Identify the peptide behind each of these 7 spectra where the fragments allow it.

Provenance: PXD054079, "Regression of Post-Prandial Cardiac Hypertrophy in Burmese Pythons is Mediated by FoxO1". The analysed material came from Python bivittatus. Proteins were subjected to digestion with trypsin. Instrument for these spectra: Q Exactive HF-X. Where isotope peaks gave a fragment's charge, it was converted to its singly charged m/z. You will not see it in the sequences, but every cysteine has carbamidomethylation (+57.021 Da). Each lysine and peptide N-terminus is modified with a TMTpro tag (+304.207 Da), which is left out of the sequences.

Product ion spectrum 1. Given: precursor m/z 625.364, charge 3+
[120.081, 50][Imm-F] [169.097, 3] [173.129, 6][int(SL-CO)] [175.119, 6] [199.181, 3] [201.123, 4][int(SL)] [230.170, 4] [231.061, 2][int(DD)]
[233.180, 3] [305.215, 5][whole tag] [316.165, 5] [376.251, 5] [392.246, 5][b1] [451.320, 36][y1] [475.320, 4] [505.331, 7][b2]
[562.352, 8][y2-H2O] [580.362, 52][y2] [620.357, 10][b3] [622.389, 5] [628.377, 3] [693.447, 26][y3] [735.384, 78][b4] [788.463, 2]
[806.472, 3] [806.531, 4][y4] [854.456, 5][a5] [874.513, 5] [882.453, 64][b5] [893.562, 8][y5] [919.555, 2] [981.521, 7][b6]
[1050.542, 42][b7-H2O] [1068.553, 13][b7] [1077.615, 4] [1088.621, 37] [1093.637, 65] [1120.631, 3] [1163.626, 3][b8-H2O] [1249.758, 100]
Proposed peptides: {"SIDDFVSLLEK": 0.99}

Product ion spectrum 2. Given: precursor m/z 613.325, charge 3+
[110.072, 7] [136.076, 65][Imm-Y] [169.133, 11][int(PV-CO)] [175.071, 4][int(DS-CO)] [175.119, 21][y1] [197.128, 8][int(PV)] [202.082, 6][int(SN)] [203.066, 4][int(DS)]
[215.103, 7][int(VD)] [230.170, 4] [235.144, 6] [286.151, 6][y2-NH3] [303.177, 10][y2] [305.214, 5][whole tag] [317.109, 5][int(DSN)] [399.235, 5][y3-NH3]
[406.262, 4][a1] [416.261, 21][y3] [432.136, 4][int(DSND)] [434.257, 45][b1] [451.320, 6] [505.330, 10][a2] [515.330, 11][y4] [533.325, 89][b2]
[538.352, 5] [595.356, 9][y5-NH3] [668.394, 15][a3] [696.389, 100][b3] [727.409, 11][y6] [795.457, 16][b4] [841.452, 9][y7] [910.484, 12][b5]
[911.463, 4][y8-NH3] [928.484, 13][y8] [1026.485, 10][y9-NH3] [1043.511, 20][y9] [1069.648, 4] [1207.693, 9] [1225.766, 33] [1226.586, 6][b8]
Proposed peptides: {"EVYVDSNDPVLQR": 0.99}

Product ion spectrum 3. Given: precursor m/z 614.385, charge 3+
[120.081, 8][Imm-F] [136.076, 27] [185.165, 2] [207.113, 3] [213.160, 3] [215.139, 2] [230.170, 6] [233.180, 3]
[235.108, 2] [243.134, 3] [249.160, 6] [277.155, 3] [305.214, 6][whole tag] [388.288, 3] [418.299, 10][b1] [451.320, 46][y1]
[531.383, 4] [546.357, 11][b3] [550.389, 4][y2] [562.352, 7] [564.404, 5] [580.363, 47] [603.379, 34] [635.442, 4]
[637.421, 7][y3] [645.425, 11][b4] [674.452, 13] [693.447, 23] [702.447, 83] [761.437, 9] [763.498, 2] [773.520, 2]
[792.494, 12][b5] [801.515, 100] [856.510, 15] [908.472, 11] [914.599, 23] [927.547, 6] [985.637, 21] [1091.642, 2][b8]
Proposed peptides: {"LGAVFLEGISVK": 0.99}
Apparently also in the isolation window: LQGVVLAYLEK, charge 3, m/z 614.38; its peaks: y2 580.363, b3 603.379, y3 693.447, b4 702.447, b5 801.515, y4 856.510, b6 914.599, y5 927.547, b7 985.637

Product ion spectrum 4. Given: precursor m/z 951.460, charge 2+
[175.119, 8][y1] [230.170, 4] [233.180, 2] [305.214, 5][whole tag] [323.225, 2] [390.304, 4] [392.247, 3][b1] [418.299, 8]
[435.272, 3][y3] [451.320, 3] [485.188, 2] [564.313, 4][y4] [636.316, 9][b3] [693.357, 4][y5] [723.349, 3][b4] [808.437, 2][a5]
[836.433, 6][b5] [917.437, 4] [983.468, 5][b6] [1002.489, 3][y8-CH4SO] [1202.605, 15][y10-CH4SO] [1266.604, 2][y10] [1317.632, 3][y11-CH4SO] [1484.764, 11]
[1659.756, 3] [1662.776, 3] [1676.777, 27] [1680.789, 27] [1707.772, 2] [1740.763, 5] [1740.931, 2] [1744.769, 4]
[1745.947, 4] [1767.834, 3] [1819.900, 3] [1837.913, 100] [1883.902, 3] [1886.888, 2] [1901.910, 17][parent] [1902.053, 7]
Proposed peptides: {"SEDSLM(ox)PEEEFLR": 0.90}

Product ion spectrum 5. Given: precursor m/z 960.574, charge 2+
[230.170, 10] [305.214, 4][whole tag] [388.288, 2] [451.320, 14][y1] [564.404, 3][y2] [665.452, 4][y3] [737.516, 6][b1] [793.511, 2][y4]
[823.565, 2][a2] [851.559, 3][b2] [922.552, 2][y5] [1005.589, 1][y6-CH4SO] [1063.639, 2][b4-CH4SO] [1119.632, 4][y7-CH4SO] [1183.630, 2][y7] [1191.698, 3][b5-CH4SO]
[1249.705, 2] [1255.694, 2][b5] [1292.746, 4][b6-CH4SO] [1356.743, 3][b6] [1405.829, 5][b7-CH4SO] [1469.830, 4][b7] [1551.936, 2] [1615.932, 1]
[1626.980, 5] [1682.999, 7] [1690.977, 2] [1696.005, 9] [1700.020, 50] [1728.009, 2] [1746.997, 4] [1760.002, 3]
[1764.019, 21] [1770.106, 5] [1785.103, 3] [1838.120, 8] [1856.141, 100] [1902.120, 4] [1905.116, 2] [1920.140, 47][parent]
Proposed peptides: {"KNM(ox)EQTIK": 0.90}

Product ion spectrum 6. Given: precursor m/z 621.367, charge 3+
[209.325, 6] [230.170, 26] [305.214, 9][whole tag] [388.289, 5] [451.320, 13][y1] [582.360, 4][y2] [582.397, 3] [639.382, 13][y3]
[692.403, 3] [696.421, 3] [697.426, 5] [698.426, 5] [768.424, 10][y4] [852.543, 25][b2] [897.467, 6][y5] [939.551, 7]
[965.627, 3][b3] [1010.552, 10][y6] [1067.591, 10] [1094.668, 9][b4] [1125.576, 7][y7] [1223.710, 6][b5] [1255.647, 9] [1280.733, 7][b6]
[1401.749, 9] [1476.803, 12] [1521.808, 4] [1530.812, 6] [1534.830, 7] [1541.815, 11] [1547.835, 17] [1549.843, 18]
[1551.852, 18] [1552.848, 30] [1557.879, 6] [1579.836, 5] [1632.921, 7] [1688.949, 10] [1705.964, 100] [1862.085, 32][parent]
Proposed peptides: {"KDLEEGMK": 0.99}

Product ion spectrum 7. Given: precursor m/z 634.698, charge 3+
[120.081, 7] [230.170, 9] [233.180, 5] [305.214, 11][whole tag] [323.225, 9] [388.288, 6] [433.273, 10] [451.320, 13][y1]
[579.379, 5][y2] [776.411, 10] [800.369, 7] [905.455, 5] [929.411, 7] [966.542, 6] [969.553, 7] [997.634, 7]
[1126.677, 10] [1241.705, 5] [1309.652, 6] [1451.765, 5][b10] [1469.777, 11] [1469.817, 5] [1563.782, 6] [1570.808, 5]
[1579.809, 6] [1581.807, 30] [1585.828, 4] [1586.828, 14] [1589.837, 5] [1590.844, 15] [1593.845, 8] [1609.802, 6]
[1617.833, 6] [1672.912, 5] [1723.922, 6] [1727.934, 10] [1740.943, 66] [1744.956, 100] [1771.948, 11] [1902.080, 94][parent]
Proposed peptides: {"VAGM(ox)M(ox)VRELQK": 0.60}